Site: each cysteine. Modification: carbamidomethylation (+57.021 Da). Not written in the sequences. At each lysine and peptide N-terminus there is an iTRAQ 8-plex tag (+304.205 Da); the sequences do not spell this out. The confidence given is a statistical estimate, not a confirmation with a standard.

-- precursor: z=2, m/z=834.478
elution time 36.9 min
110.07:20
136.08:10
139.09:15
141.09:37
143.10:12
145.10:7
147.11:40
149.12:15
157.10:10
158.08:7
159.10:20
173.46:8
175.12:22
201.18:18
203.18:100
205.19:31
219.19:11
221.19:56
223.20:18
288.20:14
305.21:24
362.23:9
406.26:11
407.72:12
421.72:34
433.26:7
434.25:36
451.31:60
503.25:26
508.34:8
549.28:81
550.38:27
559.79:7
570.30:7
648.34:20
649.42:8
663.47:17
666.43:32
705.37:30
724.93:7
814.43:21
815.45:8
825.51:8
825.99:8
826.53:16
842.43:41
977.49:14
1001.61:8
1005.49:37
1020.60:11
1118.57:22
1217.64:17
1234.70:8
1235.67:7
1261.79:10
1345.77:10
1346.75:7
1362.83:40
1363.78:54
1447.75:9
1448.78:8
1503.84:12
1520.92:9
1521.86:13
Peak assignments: 451.31 [y1 +K], 550.38 [y2 +V], 663.47 [y3 +I], 826.53 [y4 +Y], 1020.60 [y6 +GH], 1234.70 [y8 +DV], 434.25 [b1 +E], 549.28 [b2 +D], 648.34 [b3 +V], 705.37 [b4 +G], 842.43 [b5 +H], 421.72 [b5^2+], 1005.49 [b6 +Y], 503.25 [b6^2+], 1118.57 [b7 +I], 559.79 [b7^2+], 1217.64 [b8 +V], 406.26 [a1], 814.43 [a5], 977.49 [a6], 110.07 [Imm-H], 136.08 [Imm-Y]
Match: EDVGHYIVK
Certainty: 0.99
Other possibilities: none in contention
PTMs: only the fixed ones
Elemental formula: C62[13C]14H122N18[15N]2O21
Calculated monoisotopic mass: 1666.9504 Da
Matched intensity: 43%
Backbone bonds with an ion: 8 of 8
Residues whose order the peaks leave open: none

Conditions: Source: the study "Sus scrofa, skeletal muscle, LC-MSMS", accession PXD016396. Material from Sus scrofa domesticus was analysed. Conditions of this sample: run type: fraction series; strain: Duroc x Landrace x Large White crossbred; material: longissimus dorsi skeletal muscle; multiplexed diets: control (1.31% lysine), lysine deficiency (0.83% lysine), lysine rescue, pooled reference; fraction: 10. Enzyme used for proteolysis: trypsin. Fragmentation by HCD; spectra measured on Orbitrap Fusion.